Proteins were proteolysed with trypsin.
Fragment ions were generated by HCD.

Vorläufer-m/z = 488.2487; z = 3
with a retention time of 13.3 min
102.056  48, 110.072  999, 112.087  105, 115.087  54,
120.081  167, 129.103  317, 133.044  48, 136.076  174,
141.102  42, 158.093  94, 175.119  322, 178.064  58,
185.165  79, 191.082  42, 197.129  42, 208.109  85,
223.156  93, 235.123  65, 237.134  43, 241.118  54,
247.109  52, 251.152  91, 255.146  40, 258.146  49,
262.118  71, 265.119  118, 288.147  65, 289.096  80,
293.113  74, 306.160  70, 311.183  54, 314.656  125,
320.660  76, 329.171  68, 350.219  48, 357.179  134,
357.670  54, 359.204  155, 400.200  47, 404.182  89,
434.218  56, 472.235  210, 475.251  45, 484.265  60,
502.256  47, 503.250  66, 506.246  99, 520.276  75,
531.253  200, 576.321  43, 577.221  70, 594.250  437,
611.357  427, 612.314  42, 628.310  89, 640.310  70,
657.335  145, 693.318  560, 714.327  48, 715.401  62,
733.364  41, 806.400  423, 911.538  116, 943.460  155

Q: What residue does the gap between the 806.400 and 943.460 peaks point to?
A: A difference of 137.060 is observed; it matches histidine (H), residue mass 137.059.

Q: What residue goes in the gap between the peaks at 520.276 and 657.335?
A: Difference 137.059, in line with histidine (H) (residue mass 137.059).

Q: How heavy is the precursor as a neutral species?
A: Multiplying (m/z − 1.00728) by 3 gives a neutral mass of 1461.724 Da.

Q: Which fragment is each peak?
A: 102.056 = Imm-E | 110.072 = Imm-H | 112.087 = Imm-R-NH3 | 133.044 = Imm-C(cam) | 136.076 = Imm-Y | 158.093 = y1-NH3 | 175.119 = y1 | 223.156 = internal HL-CO | 237.134 = internal VH | 241.118 = b2-NH3 | 251.152 = internal HL | 258.146 = b2 | 265.119 = internal EY-CO | 288.147 = y2-H2O | 289.096 = internal C[+57.0215]Q | 293.113 = internal EY | 306.160 = y2 | 320.660 = b5-NH3^2 | 329.171 = b5^2 | 350.219 = internal VHL | 400.200 = internal YVH | 404.182 = b3-NH3 | 434.218 = y3 | 472.235 = y7^2 | 503.250 = b4-NH3 | 520.276 = b4 | 577.221 = y4-NH3 | 594.250 = y4 | 640.310 = b5-NH3 | 657.335 = b5 | 693.318 = y5 | 806.400 = y6 | 943.460 = y7

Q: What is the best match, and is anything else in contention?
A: KEYVHLVC[+57.0215]QMR
Match confidence: high, 99%
Could also be: n/a

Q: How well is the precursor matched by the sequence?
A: A theoretical m/z of 488.2480 puts the error at +1.5 ppm.